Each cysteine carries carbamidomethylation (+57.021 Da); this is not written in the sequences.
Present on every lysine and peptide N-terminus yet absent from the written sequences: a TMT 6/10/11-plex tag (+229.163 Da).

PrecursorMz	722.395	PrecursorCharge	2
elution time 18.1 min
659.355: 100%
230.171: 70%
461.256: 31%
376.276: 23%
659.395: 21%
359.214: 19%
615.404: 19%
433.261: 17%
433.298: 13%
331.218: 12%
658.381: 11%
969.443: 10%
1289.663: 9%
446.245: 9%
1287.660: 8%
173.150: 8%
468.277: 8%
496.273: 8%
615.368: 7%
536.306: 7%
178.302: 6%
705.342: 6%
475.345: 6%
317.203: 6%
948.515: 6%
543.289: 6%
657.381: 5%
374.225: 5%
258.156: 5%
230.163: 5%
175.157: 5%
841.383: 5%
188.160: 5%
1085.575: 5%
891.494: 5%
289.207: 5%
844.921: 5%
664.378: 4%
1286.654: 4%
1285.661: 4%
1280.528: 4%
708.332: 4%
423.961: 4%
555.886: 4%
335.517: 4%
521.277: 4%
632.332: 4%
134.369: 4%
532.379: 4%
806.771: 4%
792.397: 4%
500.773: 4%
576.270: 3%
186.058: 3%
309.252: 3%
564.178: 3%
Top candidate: EHGCQQVK (99%)
Chemical formula: C55[13C]8H104N16[15N]2O18S
Matched intensity: 33%
Bonds covered: 6 of 7
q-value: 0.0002
From protein: Protein-glutamine gamma-glutamyltransferase 2 (Tgm2, P21981)
Protein positions: 266-273
Protein's organism: Mus musculus
Neutral mass: 1442.775 Da
Peaks accounted for:
659.355: 100% <n/a>
230.171: 70% <intact tag>
461.256: 31% <n/a>
376.276: 23% <y1+>
659.395: 21% <n/a>
359.214: 19% <b1+>
615.404: 19% <n/a>
433.261: 17% <n/a>
433.298: 13% <n/a>
331.218: 12% <a1+>
658.381: 11% <n/a>
969.443: 10% <b6+>
1289.663: 9% <n/a>
446.245: 9% <y5++>
1287.660: 8% <n/a>
173.150: 8% <n/a>
468.277: 8% <a2+>
496.273: 8% <b2+>
615.368: 7% <n/a>
536.306: 7% <n/a>
178.302: 6% <n/a>
705.342: 6% <n/a>
475.345: 6% <y2+>
317.203: 6% <n/a>
948.515: 6% <y6+>
543.289: 6% <y7++>
657.381: 5% <n/a>
374.225: 5% <n/a>
258.156: 5% <n/a>
230.163: 5% <n/a>
175.157: 5% <n/a>
841.383: 5% <b5+>
188.160: 5% <n/a>
1085.575: 5% <y7+>
891.494: 5% <y5+>
289.207: 5% <n/a>
844.921: 5% <n/a>
664.378: 4% <n/a>
1286.654: 4% <n/a>
1285.661: 4% <n/a>
1280.528: 4% <n/a>
708.332: 4% <n/a>
423.961: 4% <n/a>
555.886: 4% <n/a>
335.517: 4% <n/a>
521.277: 4% <n/a>
632.332: 4% <n/a>
134.369: 4% <n/a>
532.379: 4% <n/a>
806.771: 4% <n/a>
792.397: 4% <n/a>
500.773: 4% <n/a>
576.270: 3% <n/a>
186.058: 3% <n/a>
309.252: 3% <n/a>
564.178: 3% <n/a>

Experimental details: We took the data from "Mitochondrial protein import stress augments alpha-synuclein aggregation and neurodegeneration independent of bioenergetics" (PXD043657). organism=Mus musculus. The sample: material: spinal cord, Triton X-100 insoluble fraction; extract: 0.5% Triton X-100 insoluble fraction. Proteolysis: trypsin. The instrument in this experiment was Orbitrap Fusion Lumos.